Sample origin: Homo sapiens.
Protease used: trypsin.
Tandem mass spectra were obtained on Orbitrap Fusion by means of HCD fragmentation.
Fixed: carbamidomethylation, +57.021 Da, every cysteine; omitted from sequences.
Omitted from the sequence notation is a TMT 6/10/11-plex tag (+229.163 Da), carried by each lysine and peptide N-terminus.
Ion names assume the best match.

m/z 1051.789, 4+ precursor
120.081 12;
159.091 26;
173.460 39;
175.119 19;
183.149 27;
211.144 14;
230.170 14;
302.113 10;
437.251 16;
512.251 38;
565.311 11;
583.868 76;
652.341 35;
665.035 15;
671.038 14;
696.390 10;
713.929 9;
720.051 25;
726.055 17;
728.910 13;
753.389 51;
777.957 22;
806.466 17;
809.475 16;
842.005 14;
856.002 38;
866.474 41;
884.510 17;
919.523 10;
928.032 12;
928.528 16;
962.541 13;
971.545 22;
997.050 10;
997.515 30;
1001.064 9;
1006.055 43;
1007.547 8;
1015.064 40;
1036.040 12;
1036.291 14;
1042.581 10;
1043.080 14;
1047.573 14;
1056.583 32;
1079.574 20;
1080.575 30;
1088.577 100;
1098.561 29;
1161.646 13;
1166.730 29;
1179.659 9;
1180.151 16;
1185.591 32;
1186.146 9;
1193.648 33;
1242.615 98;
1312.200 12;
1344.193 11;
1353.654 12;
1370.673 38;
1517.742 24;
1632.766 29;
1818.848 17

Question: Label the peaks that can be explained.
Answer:
120.081 → F immonium
159.091 → W immonium
175.119 → y1
183.149 → int. PL-CO
211.144 → int. PL
230.170 → cleaved tag
302.113 → int. WD
437.251 → y3
512.251 → int. PLWD
565.311 → y4
583.868 → b6^2
652.341 → y5
696.390 → b4
713.929 → b8^2
726.055 → b16^3
753.389 → y6
777.957 → b9^2
806.466 → b10^2
809.475 → b5
856.002 → b11^2
866.474 → y7
884.510 → b12^2
919.523 → b13-NH3^2
928.032 → b13^2
928.528 → b13^2 isotope
962.541 → b14-H2O^2
971.545 → b14^2
997.515 → y8
1006.055 → b15-H2O^2
1015.064 → b15^2
1079.574 → b16-H2O^2
1088.577 → b16^2
1098.561 → y9
1166.730 → b6
1185.591 → y10
1193.648 → b18^2
1242.615 → y11
1344.193 → b20^2
1353.654 → y12-NH3
1370.673 → y12
1517.742 → y13
1632.766 → y14
1818.848 → y15

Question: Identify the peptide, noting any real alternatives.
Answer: EHSLIKPYQGVGSSSM[+15.9949]PLWDFQGSTMLTSQYVR - confident, 98%